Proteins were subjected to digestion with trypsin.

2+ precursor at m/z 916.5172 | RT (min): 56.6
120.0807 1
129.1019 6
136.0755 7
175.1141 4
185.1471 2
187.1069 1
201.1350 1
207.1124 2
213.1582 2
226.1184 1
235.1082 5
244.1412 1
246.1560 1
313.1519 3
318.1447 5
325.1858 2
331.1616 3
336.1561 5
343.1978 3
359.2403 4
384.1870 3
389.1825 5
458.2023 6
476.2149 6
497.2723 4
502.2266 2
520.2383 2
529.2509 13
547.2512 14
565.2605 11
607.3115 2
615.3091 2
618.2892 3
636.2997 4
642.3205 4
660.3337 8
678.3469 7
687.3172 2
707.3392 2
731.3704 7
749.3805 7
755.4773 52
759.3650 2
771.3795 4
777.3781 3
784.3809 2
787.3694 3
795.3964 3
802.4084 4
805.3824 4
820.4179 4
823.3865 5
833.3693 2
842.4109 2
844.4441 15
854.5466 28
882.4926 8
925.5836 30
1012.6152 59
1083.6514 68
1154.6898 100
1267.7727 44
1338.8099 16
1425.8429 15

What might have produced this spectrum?
YATASAIAASAVPSLVLAR, 0.99

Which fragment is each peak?
136.0755 is immonium Y, 207.1124 is a2, 213.1582 is internal LV, 235.1082 is b2, 246.1560 is y2, 318.1447 is b3-H2O, 331.1616 is internal ATAS, 336.1561 is b3, 343.1978 is internal ASAI, 359.2403 is y3, 389.1825 is b4-H2O, 476.2149 is b5-H2O, 547.2512 is b6-H2O, 565.2605 is b6, 660.3337 is b7-H2O, 678.3469 is b7, 731.3704 is b8-H2O, 749.3805 is b8, 755.4773 is y7, 802.4084 is b9-H2O, 820.4179 is b9, 854.5466 is y8, 925.5836 is y9, 1012.6152 is y10, 1083.6514 is y11, 1154.6898 is y12, 1267.7727 is y13, 1338.8099 is y14, 1425.8429 is y15

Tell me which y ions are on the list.
y2, y3, y7, y8, y9, y10, y11, y12, y13, y14 and y15.

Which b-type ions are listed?
b2, b3, b6, b7, b8 and b9.